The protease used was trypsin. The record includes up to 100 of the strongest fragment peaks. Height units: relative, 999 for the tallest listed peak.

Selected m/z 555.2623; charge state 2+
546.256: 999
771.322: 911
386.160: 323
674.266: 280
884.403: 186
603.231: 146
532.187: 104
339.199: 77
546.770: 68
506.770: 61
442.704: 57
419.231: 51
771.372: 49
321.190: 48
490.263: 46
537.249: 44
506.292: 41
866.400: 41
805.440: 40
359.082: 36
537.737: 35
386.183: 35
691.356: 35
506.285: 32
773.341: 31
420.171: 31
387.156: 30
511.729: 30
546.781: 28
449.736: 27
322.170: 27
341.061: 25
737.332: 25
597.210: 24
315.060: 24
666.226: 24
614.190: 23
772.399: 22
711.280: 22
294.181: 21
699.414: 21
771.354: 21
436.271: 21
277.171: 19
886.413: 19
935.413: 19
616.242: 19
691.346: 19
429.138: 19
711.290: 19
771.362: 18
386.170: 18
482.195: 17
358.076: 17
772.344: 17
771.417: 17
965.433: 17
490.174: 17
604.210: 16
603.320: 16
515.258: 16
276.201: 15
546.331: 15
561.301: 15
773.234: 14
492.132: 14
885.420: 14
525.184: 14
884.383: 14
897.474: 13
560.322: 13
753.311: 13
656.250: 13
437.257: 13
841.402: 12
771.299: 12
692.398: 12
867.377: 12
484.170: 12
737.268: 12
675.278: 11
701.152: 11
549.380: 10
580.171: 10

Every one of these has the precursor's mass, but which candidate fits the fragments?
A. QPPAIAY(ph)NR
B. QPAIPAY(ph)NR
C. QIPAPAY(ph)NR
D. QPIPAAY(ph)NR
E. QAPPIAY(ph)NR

D, that is, QPIPAAY(ph)NR.

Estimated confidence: 99%
Interpreted peaks: 321.190 b3-18, 322.170 b3-17, 339.199 b3, 386.160 y6^2, 419.231 b4-17, 442.704 y7^2, 490.263 b5-17, 532.187 y3, 546.256 p-18^2, 560.322 b6-18, 561.301 b6-17, 597.210 int PAAY(ph)N, 603.231 y4, 674.266 y5, 771.322 y6, 867.377 y7-17, 884.403 y7, 935.413 b8